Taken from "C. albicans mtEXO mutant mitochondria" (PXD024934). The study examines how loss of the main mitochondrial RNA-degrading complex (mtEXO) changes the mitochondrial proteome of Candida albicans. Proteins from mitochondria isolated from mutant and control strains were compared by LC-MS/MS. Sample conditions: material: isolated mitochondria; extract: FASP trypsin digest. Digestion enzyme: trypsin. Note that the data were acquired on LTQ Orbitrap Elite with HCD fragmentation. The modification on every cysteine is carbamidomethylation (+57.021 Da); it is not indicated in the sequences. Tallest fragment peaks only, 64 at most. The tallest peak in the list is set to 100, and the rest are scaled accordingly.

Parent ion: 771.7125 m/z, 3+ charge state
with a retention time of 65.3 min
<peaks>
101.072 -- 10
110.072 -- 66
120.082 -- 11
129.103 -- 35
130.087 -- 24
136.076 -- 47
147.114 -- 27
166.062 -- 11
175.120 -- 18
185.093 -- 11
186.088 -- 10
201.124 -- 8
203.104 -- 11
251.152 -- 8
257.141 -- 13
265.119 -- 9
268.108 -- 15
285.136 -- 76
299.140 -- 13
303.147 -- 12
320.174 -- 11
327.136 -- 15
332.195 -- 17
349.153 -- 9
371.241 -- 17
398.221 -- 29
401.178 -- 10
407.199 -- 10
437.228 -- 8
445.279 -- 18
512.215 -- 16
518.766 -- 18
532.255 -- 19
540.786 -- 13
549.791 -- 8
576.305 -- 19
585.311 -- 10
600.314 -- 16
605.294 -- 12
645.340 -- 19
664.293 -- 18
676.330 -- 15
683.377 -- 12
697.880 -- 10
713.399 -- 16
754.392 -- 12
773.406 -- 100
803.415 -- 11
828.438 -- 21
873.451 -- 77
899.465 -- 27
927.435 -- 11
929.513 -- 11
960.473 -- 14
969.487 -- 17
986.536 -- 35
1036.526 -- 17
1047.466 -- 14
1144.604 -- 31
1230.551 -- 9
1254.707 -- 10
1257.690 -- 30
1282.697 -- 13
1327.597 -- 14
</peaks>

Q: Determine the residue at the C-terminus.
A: It is lysine (K).

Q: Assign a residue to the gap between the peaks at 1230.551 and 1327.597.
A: Gap: 97.046 | Match: proline (P) | Residue mass: 97.053

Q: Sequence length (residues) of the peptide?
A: The peptide has 22 residues.

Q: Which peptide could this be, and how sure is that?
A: YRPDIIDLPSTN[Deamidated]GGHATGDGQK
Probability correct: 95%
Runners-up: nothing close

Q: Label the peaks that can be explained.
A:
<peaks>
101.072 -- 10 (imm(Q))
110.072 -- 66 (imm(H))
120.082 -- 11 (?)
129.103 -- 35 (y1-H2O)
130.087 -- 24 (y1-NH3)
136.076 -- 47 (imm(Y))
147.114 -- 27 (y1)
166.062 -- 11 (?)
175.120 -- 18 (?)
185.093 -- 11 (?)
186.088 -- 10 (?)
201.124 -- 8 (?)
203.104 -- 11 (?)
251.152 -- 8 (?)
257.141 -- 13 (?)
265.119 -- 9 (?)
268.108 -- 15 (?)
285.136 -- 76 (?)
299.140 -- 13 (?)
303.147 -- 12 (y6++)
320.174 -- 11 (b2)
327.136 -- 15 (?)
332.195 -- 17 (y3)
349.153 -- 9 (?)
371.241 -- 17 (?)
398.221 -- 29 (?)
401.178 -- 10 (?)
407.199 -- 10 (y8++)
437.228 -- 8 (b7++)
445.279 -- 18 (?)
512.215 -- 16 (?)
518.766 -- 18 (?)
532.255 -- 19 (b4)
540.786 -- 13 (?)
549.791 -- 8 (?)
576.305 -- 19 (?)
585.311 -- 10 (?)
600.314 -- 16 (?)
605.294 -- 12 (y6)
645.340 -- 19 (b5)
664.293 -- 18 (?)
676.330 -- 15 (y7)
683.377 -- 12 (?)
697.880 -- 10 (?)
713.399 -- 16 (?)
754.392 -- 12 (?)
773.406 -- 100 (?)
803.415 -- 11 (?)
828.438 -- 21 (?)
873.451 -- 77 (b7)
899.465 -- 27 (?)
927.435 -- 11 (y10)
929.513 -- 11 (?)
960.473 -- 14 (?)
969.487 -- 17 (?)
986.536 -- 35 (b8)
1036.526 -- 17 (?)
1047.466 -- 14 (?)
1144.604 -- 31 (?)
1230.551 -- 9 (y13)
1254.707 -- 10 (?)
1257.690 -- 30 (?)
1282.697 -- 13 (?)
1327.597 -- 14 (y14)
</peaks>